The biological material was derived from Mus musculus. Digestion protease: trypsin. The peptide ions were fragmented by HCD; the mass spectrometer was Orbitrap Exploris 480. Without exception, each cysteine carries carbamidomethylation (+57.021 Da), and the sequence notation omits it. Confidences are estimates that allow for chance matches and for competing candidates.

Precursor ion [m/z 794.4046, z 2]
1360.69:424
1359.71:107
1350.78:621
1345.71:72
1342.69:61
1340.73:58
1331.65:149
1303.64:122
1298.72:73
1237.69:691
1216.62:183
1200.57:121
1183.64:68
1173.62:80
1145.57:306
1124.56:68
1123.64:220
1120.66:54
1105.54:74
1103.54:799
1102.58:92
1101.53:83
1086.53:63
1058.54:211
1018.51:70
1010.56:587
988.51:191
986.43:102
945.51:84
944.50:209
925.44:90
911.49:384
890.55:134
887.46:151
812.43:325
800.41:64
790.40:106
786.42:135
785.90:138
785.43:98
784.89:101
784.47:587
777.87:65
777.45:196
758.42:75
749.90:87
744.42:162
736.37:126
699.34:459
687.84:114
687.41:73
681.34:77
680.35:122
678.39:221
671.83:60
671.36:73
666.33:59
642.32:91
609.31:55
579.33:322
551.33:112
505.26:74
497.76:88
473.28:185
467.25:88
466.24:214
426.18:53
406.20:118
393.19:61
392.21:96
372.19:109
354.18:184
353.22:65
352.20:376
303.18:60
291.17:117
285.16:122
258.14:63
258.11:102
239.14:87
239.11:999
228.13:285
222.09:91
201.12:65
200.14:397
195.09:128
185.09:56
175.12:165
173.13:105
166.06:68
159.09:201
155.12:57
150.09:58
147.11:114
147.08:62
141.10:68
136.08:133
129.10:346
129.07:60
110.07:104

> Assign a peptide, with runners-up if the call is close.
NLGSIN(+0.98)TELQDVQR [99%]

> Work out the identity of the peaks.
175.12	y1
303.18	y2
758.42	y6
887.46	y7
988.51	y8
1103.54	y9
1216.62	y10
1303.64	y11
1360.69	y12
228.13	b2
285.16	b3
372.19	b4
671.83	y12-H2O^2
354.18	b4-H2O
200.14	a2

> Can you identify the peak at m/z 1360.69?
Ion y12 is the peak at m/z 1360.69: the last 12 residues (GSINTELQDVQR), charge 1+.